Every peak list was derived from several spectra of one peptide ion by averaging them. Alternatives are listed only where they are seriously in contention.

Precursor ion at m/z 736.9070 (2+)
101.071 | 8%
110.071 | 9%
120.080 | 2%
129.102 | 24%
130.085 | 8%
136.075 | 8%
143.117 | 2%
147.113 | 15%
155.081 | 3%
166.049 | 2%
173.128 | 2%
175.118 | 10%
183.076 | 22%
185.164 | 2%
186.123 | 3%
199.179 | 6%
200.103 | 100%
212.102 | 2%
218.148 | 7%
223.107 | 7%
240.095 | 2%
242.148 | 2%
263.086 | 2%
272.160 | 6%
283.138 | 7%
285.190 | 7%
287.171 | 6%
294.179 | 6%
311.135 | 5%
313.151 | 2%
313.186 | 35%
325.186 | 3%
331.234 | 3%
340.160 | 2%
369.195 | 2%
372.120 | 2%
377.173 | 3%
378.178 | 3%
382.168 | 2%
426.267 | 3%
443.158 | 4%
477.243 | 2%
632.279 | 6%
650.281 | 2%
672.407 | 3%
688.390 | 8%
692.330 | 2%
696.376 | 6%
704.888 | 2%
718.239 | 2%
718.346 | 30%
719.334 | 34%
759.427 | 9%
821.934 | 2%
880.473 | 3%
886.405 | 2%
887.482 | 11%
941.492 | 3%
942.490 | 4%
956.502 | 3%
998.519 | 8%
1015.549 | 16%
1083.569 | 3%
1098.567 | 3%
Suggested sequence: AQII(diox)QQAGNSVLAK (0.99)
Intensity explained: 57%
Bonds covered: 10 of 13
Marked peaks:
147.11: y1
218.15: y2
331.23: y3
688.39: y7
759.43: y8
887.48: y9
1015.55: y10
200.10: b2
313.19: b3
956.50: b9
129.10: y1-H2O
130.09: y1-NH3
998.52: y10-NH3
183.08: b2-NH3
696.38: b6-H2O
285.19: a3
242.15: QI internal
101.07: Imm-Q

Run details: The sample originates from Escherichia coli. Fragmentation method: HCD.